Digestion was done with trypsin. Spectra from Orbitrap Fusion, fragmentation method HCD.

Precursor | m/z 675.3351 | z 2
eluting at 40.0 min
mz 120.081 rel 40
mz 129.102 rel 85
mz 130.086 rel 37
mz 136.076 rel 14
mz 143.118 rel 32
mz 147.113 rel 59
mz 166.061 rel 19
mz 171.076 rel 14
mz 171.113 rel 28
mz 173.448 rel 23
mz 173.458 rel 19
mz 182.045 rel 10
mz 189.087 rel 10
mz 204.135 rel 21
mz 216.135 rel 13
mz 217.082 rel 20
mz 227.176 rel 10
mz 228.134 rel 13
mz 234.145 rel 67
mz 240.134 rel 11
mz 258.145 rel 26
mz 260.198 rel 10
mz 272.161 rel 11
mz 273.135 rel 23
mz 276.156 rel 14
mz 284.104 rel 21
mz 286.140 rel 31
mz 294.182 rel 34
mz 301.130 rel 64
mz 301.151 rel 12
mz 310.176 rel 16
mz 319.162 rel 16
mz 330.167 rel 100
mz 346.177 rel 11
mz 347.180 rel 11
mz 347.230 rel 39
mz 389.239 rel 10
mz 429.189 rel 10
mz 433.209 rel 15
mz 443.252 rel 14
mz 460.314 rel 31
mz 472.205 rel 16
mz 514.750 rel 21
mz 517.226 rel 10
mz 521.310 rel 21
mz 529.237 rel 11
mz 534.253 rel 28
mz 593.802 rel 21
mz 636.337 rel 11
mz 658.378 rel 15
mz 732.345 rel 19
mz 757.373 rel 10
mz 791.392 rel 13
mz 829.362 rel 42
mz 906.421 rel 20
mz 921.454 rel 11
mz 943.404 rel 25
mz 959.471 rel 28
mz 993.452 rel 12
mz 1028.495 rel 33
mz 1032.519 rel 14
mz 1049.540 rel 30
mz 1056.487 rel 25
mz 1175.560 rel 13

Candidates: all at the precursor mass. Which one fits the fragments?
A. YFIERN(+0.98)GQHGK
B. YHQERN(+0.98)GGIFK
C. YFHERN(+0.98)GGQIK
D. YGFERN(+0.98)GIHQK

B (YHQERN(+0.98)GGIFK). Ion types: b and y; matched: 3 for A, 12 for B, 3 for C and 2 for D.

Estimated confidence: 0.99
Fragment annotation:
120.081: imm. F
129.102: y1-H2O
130.086: y1-NH3
136.076: imm. Y
147.113: y1
228.134: int GGI
273.135: a2
294.182: y2
301.130: b2
429.189: b3
472.205: b8++
521.310: y5
529.237: int QERN(+0.98)
593.802: y10++
636.337: y6
829.362: b6
943.404: b8
1028.495: a9
1032.519: y9-NH3
1049.540: y9
1056.487: b9